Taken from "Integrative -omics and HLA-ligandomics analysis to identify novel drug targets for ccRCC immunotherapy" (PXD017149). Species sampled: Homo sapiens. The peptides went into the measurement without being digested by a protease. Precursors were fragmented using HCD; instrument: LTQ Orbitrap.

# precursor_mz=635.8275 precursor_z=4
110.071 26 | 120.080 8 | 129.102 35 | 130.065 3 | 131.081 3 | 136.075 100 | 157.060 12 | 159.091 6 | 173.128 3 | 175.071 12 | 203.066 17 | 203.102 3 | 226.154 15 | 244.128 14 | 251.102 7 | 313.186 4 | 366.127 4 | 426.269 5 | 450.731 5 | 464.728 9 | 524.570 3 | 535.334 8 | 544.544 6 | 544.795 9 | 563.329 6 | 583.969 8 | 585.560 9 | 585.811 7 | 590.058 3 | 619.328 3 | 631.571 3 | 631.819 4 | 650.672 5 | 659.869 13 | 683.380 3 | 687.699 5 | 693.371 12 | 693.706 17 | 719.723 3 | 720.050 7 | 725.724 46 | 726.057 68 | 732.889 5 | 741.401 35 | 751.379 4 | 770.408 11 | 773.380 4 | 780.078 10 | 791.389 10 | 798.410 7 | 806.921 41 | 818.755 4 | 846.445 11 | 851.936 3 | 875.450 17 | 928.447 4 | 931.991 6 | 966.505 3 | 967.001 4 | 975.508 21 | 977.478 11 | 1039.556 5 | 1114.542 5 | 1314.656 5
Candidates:
  SDYPKSLHMYANRLLDHRVPQ 0.99
Modifications: none; Chemical formula: C112H174N34O32S; Explained intensity: 76%; Cleavages seen: 11 of 20; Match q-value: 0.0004; Protein match: Apolipoprotein B-100 (APOB, P04114); Residues: 1198-1218
Ion assignments: 110.071: imm. H, 136.075: imm. Y, 175.071: a2, 203.066: b2, 226.154: internal PK, 244.128: y2, 313.186: internal PKS, 366.127: b3, 426.269: internal PKSL, 464.728: b8²⁺, 544.544: y18⁴⁺, 544.795: y18⁴⁺ 13C, 563.329: internal PKSLH, 583.969: y14³⁺, 619.328: y5-NH3, 631.571: precursor-NH3⁴⁺, 631.819: precursor-NH3⁴⁺ 13C, 650.672: y16³⁺, 659.869: y11²⁺, 693.371: y17³⁺, 693.706: y17³⁺ 13C, 725.724: y18³⁺, 726.057: y18³⁺ 13C, 732.889: y12-NH3²⁺, 741.401: y12²⁺, 751.379: y6, 773.380: b7-H2O, 780.078: y19³⁺, 791.389: b7, 798.410: y13-NH3²⁺, 806.921: y13²⁺, 875.450: y14²⁺, 928.447: b8, 931.991: y15²⁺, 966.505: y16-H2O²⁺, 967.001: y16-NH3²⁺, 975.508: y16²⁺, 1039.556: y17²⁺